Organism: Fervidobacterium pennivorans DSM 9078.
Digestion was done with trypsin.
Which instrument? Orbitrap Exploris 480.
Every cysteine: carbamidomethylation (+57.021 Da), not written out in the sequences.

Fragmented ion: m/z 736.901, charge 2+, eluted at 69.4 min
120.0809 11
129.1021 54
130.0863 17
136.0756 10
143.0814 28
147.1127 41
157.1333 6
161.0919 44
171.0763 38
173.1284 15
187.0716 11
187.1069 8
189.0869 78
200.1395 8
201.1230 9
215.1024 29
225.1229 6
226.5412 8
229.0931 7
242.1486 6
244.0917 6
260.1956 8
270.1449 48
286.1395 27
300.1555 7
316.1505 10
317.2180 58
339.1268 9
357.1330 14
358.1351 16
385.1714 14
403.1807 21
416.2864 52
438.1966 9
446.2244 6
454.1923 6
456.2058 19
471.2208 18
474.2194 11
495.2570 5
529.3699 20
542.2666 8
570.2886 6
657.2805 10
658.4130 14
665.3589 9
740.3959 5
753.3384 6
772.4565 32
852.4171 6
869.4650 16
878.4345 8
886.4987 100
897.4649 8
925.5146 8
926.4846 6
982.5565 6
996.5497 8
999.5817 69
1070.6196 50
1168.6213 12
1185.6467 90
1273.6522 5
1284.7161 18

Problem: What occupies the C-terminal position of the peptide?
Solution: The residue is lysine (K).

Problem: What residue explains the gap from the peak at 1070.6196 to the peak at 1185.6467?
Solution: Taking the difference yields 115.0271, in agreement with aspartate (D), residue mass 115.0269.

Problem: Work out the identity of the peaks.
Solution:
y1-H2O 129.10
y1-NH3 130.09
y1 147.11
a2 161.09
b2-H2O 171.08
int TV-CO 173.13
int DA 187.07
int VD-CO 187.11
b2 189.09
int TV 201.12
int VD 215.10
int NN 229.09
int NE 244.09
y2 260.20
b3-H2O 270.14
int VDA 286.14
int DAL 300.16
int TVD 316.15
y3 317.22
int NNE 358.14
b4-H2O 385.17
b4 403.18
y4 416.29
a5 446.22
b5-H2O 456.21
int LNNE 471.22
b5 474.22
y5 529.37
y6 658.41
y7 772.46
y8-NH3 869.47
y8 886.50
y9-NH3 982.56
y9 999.58
y10 1070.62
y11-NH3 1168.62
y11 1185.65
y12 1284.72

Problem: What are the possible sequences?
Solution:
1. STVDALNNEIVGLK, very high

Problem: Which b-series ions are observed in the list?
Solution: b2, b4 and b5.

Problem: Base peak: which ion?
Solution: Peak at m/z 886.4987, assigned y8: the last 8 residues (NNEIVGLK), charge 1+.

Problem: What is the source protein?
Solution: S-layer protein (Ferpe_1133, H9UCJ1), residues 313 to 326.